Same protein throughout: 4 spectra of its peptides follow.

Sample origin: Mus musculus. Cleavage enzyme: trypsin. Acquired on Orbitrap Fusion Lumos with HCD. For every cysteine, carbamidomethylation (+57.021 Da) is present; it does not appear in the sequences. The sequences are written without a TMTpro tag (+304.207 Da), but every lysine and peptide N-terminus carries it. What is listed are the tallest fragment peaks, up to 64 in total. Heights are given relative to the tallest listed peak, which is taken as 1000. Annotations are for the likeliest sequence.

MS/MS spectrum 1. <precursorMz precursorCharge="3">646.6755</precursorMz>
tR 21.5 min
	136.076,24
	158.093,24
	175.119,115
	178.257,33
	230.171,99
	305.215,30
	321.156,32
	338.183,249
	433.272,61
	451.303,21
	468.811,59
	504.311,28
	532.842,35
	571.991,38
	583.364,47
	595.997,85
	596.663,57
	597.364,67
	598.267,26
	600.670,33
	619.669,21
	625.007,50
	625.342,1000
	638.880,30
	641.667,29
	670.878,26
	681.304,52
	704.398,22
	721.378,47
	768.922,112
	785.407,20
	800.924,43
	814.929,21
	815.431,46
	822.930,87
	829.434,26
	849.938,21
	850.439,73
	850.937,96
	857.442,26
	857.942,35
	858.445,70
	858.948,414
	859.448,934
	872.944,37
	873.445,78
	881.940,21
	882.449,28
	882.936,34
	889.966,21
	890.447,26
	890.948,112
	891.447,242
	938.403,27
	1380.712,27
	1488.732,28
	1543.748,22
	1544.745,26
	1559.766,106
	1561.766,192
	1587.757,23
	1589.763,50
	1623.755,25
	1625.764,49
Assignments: [(136.076, "imm. Y"), (158.093, "y1-17"), (175.119, "y1"), (305.215, "whole tag"), (321.156, "y2-17"), (338.183, "y2"), (433.272, "b1"), (468.811, "b3^2+"), (504.311, "b2"), (532.842, "b4^2+"), (597.364, "b5^2+"), (598.267, "y4"), (625.342, "parent-64^3+"), (670.878, "b6^2+"), (681.304, "y5-64"), (800.924, "b8^2+"), (873.445, "b9-18^2+"), (882.449, "b9^2+"), (938.403, "y7-64"), (1488.732, "y9-17")]
Hits:
1. QAKQEM[+15.9949]MEYR, probability 99%

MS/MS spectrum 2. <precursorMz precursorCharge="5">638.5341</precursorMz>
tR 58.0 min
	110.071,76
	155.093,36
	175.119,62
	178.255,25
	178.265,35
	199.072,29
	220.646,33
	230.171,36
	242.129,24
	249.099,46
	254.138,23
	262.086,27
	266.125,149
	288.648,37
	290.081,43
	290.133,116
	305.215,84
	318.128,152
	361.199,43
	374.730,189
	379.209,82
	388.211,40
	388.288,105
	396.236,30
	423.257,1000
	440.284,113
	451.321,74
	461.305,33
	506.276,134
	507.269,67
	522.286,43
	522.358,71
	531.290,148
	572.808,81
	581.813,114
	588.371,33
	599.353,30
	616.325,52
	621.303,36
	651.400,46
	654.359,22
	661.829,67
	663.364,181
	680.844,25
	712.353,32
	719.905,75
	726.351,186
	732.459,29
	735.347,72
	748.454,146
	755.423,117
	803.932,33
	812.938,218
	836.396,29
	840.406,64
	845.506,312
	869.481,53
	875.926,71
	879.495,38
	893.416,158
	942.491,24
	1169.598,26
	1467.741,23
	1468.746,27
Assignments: [(110.071, "imm. H"), (175.119, "y1"), (305.215, "whole tag"), (506.276, "y4"), (522.286, "b6-18^2+"), (531.290, "b6^2+"), (572.808, "b7-18^2+"), (581.813, "b7^2+"), (621.303, "y5"), (654.359, "y9-18^2+"), (661.829, "b8^2+"), (663.364, "y9^2+"), (719.905, "y10^2+"), (726.351, "b9^2+"), (732.459, "internal-DALK"), (735.347, "y6"), (755.423, "y11^2+"), (803.932, "y12-18^2+"), (812.938, "y12^2+"), (836.396, "y7"), (840.406, "b11^2+"), (869.481, "y13^2+"), (875.926, "b12^2+"), (893.416, "y8")]
Hits:
1. HQIQSYTCEIDALKGTNDSLMR, probability 99%

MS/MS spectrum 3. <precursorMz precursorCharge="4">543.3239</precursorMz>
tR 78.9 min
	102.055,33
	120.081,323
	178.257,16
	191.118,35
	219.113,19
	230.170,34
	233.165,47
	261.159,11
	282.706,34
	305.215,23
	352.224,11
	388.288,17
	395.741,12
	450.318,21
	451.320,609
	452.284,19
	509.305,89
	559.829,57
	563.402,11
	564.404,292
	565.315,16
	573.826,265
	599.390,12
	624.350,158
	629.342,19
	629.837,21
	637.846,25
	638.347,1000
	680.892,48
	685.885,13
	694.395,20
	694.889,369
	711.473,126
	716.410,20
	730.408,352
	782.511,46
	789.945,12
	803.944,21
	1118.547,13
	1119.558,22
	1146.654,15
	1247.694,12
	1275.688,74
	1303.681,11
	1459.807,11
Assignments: [(102.055, "imm. E"), (120.081, "imm. F"), (191.118, "internal-AF-28"), (219.113, "internal-AF"), (233.165, "internal-FL-28"), (261.159, "internal-FL"), (282.706, "y2^2+"), (305.215, "whole tag"), (352.224, "b3^2+"), (395.741, "b4^2+"), (451.320, "y1"), (452.284, "b5^2+"), (509.305, "b6^2+"), (564.404, "y2"), (565.315, "b7-17^2+"), (573.826, "b7^2+"), (629.342, "b8-18^2+"), (629.837, "b8-17^2+"), (638.347, "b8^2+"), (685.885, "b9-18^2+"), (694.889, "b9^2+"), (711.473, "y3"), (730.408, "b10^2+"), (782.511, "y4"), (789.945, "y11-18^2+"), (803.944, "b11^2+"), (1146.654, "b7"), (1247.694, "a8"), (1275.688, "b8"), (1459.807, "b10")]
Hits:
1. RIESLNEEIAFLK, probability 99%

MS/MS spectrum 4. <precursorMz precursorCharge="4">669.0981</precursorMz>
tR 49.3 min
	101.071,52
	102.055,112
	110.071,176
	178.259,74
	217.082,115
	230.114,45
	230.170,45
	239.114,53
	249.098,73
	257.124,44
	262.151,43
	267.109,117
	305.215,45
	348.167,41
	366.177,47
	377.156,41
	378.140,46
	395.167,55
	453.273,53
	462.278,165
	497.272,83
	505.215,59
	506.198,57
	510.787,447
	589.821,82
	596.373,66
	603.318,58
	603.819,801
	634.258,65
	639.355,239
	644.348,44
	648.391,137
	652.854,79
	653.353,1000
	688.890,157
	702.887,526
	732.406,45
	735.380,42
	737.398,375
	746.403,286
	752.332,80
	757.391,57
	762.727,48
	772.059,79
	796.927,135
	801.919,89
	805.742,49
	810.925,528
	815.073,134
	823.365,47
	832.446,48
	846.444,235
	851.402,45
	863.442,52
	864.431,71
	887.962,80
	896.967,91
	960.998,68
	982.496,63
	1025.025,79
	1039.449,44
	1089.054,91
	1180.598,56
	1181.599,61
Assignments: [(101.071, "imm. Q"), (102.055, "imm. E"), (110.071, "imm. H"), (217.082, "internal-SE"), (230.114, "internal-TQ"), (239.114, "internal-HE-28"), (249.098, "internal-HE-18"), (257.124, "internal-QQ"), (267.109, "internal-HE"), (305.215, "whole tag"), (348.167, "internal-HEV-18"), (366.177, "internal-HEV"), (377.156, "internal-QHE-18"), (395.167, "internal-QHE"), (453.273, "b5^2+"), (497.272, "y4"), (510.787, "b6^2+"), (603.819, "b8^2+"), (644.348, "b9-18^2+"), (648.391, "b3"), (653.353, "b9^2+"), (702.887, "b10^2+"), (735.380, "y6-18"), (737.398, "b11-18^2+"), (746.403, "b11^2+"), (772.059, "b18^3+"), (801.919, "b12-18^2+"), (810.925, "b12^2+"), (815.073, "b19^3+"), (846.444, "b13^2+"), (863.442, "y7-18"), (887.962, "b14-18^2+"), (896.967, "b14^2+"), (960.998, "b15^2+"), (982.496, "y8"), (1025.025, "b16^2+"), (1089.054, "b17^2+")]
Hits:
1. TIETRDGEVVSEATQQQHEVL, probability 99%

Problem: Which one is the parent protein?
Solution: Desmin (Des, P31001).

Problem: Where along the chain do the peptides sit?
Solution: RIESLNEEIAFLK (227-239), QAKQEMMEYR (315-324), HQIQSYTCEIDALKGTNDSLMR (325-346), TIETRDGEVVSEATQQQHEVL (449-469).

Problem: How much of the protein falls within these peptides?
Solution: The sequence coverage is 66 of 469 residues, equal to 14%.